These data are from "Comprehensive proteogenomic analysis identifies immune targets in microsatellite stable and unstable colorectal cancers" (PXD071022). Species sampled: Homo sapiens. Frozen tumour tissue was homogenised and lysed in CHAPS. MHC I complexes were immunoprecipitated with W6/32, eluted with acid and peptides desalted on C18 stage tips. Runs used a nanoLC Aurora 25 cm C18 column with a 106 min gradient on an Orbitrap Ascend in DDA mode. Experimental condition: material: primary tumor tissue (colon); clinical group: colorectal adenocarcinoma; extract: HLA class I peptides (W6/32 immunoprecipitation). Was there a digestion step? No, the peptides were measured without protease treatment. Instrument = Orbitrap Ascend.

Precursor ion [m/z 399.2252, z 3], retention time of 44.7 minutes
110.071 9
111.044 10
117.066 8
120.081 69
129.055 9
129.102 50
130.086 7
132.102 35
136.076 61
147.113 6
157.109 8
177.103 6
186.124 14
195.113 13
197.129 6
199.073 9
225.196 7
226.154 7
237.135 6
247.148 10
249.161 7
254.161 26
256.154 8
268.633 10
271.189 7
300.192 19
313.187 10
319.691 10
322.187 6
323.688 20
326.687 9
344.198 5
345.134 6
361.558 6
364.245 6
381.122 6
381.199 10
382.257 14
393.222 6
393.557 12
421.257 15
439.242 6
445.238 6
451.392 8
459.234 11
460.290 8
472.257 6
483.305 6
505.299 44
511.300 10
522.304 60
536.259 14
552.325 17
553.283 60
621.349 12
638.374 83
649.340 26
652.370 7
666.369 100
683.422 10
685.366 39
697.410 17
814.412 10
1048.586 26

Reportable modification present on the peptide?
No modification to report.

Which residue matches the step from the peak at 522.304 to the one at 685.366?
Peak-to-peak difference 163.062; matches tyrosine (Y), residue mass 163.063.

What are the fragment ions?
322.187 is y2, 421.257 is y3, 522.304 is y4, 685.366 is y5, 814.412 is y6, 254.161 is b2, 382.257 is b3, 511.300 is b4, 256.154 is b4(2+), 237.135 is b2-NH3, 364.245 is b3-H2O, 247.148 is b4-H2O(2+), 483.305 is a4, 393.222 is precursor-H2O(3+), 120.081 is immonium F, 136.076 is immonium Y

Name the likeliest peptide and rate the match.
  RPKEYTVRF - 0.99

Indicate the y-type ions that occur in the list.
y2, y3, y4, y5 and y6.

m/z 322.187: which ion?
Ion: y2. m/z: 322.187. Corresponds to the last 2 residues (RF), charge 1+.

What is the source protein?
ATP-binding cassette sub-family F member 1 (ABCF1, Q8NE71), residues 604 to 612.

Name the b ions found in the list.
b2, b3 and b4.